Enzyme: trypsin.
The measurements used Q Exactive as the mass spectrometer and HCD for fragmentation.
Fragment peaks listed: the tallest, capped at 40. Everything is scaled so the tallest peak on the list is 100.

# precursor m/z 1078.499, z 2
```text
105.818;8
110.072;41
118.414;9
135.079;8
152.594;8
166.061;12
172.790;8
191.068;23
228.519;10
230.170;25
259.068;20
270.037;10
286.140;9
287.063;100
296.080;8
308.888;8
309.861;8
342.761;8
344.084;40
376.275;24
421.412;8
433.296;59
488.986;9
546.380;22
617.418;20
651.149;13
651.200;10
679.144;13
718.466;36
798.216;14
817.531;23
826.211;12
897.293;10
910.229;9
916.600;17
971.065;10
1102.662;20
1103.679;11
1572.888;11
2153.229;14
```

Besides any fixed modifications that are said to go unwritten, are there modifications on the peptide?
Yes, specifically methylthio (MMTS) blocking on C1, methylthio (MMTS) blocking on C4 and a TMT 6/10/11-plex tag on K18.

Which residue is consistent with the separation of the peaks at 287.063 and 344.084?
Difference 57.021, in line with glycine (G) (residue mass 57.021).

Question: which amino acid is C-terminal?
Lysine (K).

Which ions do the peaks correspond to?
376.275: y1
433.296: y2
546.380: y3
617.418: y4
718.466: y5
817.531: y6
916.600: y7
1102.662: y9
287.063: b2
344.084: b3
679.144: b6
826.211: b7
259.068: a2
651.149: a6
798.216: a7
286.140: internal-VEG
110.072: imm. H
230.170: whole tag

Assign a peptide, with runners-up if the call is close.
C(mmts)HGC(mmts)GEFVEGEVVTALGK(tmt)
Est. probability: 0.99